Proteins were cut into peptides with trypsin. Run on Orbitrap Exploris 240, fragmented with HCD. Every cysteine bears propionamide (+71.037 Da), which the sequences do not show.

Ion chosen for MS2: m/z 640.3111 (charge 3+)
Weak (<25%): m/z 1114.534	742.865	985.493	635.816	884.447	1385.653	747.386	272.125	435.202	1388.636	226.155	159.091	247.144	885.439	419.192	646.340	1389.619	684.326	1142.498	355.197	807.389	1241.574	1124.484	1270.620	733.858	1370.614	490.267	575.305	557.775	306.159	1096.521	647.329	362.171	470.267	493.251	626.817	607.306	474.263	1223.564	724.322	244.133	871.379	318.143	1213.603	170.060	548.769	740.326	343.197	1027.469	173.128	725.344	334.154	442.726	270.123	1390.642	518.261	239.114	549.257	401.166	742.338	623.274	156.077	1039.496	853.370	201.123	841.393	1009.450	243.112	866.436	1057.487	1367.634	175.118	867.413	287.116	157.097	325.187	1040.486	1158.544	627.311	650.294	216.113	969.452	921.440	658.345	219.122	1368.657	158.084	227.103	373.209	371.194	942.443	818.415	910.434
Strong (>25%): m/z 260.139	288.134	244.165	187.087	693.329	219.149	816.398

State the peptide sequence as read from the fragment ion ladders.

The precursor m/z of 640.3111 at charge 3+ translates to a neutral mass of 1917.911 Da.

y ions: C-terminus first, starting mass water plus a proton (19.018):
y2 244.165: +225.147 = possibly K + P
y3 373.209: +129.044 = E
y5 575.305: +202.096 = possibly A + M, or T + T
y6 646.340: +71.035 = A
y7 747.386: +101.046 = T
y8 884.447: +137.061 = H
y9 985.493: +101.046 = T
y10 1114.534: +129.041 = E
y11 1213.603: +99.069 = V
y12 1270.620: +57.017 = G
y13 1385.653: +115.033 = D
How far from the last y ion to MH+? 533.27 = a gap, not read here

b ions: N-terminus first, starting mass one proton (1.007):
b2 288.134: +287.127 = possibly C(+71.04) + L/I, or M + R, or T + W
b3 435.202: +147.068 = F

The complement of y 1385.653 lies 99.07 from b 435.202: V

Sequence with mass gaps: [287.127]FVDGVETHTA[202.096]E[225.147].

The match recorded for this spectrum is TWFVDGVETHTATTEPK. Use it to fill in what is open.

The gap of 287.127 is TW, calculated 287.127.
The gap of 202.096 is TT, calculated 202.095.
The gap of 225.147 is PK, calculated 225.148.
The peptide's calculated mass is 1917.911 Da.

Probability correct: 99%
Ion assignments:
157.097,internal GV
159.091,imm. W
219.149,internal FV-CO
226.155,y2-H2O
227.103,internal EP
239.114,internal TH
244.165,y2
247.144,internal FV
260.139,a2
270.123,b2-H2O
272.125,internal VDG
288.134,b2
306.159,internal WF-CO
334.154,internal WF
355.197,y3-H2O
362.171,internal FVD
371.194,internal VDGV
373.209,y3
401.166,internal DGVE
419.192,internal FVDG
435.202,b3
442.726,y8(2+)
493.251,y9(2+)
548.769,y10-H2O(2+)
549.257,y10-NH3(2+)
557.775,y10(2+)
575.305,y5
607.306,y11(2+)
626.817,y12-H2O(2+)
635.816,y12(2+)
646.340,y6
684.326,y13-H2O(2+)
693.329,y13(2+)
733.858,y14-H2O(2+)
742.865,y14(2+)
747.386,y7
807.389,y15-H2O(2+)
816.398,y15(2+)
866.436,y8-H2O
867.413,y8-NH3
884.447,y8
985.493,y9
1096.521,y10-H2O
1114.534,y10
1213.603,y11
1270.620,y12
1367.634,y13-H2O
1385.653,y13